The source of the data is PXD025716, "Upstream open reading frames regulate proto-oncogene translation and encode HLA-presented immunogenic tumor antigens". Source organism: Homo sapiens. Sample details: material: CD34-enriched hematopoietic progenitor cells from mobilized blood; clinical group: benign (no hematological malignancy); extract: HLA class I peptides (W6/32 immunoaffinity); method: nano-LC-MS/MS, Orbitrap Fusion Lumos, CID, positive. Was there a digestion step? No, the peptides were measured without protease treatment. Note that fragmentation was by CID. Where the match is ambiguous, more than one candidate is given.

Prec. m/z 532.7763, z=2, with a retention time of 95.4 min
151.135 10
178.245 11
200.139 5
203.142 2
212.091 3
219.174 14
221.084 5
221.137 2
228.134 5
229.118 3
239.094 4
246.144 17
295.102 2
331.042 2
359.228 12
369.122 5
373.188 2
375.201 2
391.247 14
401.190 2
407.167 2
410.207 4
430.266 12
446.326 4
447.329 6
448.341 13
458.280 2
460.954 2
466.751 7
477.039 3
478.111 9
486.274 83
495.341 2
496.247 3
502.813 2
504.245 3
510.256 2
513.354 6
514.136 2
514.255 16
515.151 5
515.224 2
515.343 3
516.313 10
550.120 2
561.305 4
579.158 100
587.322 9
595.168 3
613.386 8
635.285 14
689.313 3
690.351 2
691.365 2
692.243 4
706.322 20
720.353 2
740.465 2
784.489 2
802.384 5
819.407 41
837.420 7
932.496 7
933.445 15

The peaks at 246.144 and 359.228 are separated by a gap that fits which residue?
Spacing 113.084 -> leucine or isoleucine (L/I), residue mass 113.084.

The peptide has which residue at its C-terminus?
Leucine or isoleucine, L/I.

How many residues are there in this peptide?
Number of residues: 9.

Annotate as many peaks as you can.
200.139 (a_2); 228.134 (b_2); 229.118 (y_2-17); 246.144 (y_2); 359.228 (y_3); 375.201 (b_3); 430.266 (y_4); 504.245 (b_4); 561.305 (y_5); 635.285 (b_5); 690.351 (y_6); 706.322 (b_6); 802.384 (b_7-17); 819.407 (b_7); 837.420 (y_7); 932.496 (y_8-18); 933.445 (b_8)

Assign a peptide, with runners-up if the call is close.
NLFEMAINL (0.99)

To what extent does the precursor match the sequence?
theoretical_mz=532.7759; error=+0.8 ppm.

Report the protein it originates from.
Vacuolar protein sorting-associated protein 11 homolog (VPS11, Q9H270), residues 368 to 376.

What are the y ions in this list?
y2, y3, y4, y5, y6 and y7.

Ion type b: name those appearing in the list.
b2, b3, b4, b5, b6, b7 and b8.